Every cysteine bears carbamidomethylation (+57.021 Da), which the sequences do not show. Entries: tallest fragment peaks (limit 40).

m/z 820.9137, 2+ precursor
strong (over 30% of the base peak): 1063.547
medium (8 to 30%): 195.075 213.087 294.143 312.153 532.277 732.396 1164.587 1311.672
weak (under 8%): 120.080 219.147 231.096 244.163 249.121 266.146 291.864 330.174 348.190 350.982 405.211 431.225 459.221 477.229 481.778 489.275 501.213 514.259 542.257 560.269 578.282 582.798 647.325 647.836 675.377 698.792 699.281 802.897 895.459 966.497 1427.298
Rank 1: [Acetyl]-TSVFTPAYGSVTNVR
ID confidence: confident
Calculated monoisotopic mass: 1639.8206 Da | Precursor error: -4.7 ppm | Neutral mass: 1639.813 Da | Residues whose order the peaks leave open: T1-S2, S10-V11, T12-R15
Fragment annotation:
489.275	y4
675.377	y6 +SV
732.396	y7 +G
895.459	y8 +Y
966.497	y9 +A
1063.547	y10 +P
532.277	y10(2+)
1164.587	y11 +T
582.798	y11(2+)
1311.672	y12 +F
231.096	b2 +[Acetyl]-TS
477.229	b4 +VF
578.282	b5 +T
647.325	y12-H2O(2+)
213.087	b2-H2O
312.153	b3-H2O
459.221	b4-H2O
560.269	b5-H2O
249.121	FT internal
348.190	VFT internal
120.080	imm. F

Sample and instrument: This one is from Homo sapiens. Protein cleavage by trypsin. Tandem mass spectra were obtained by HCD.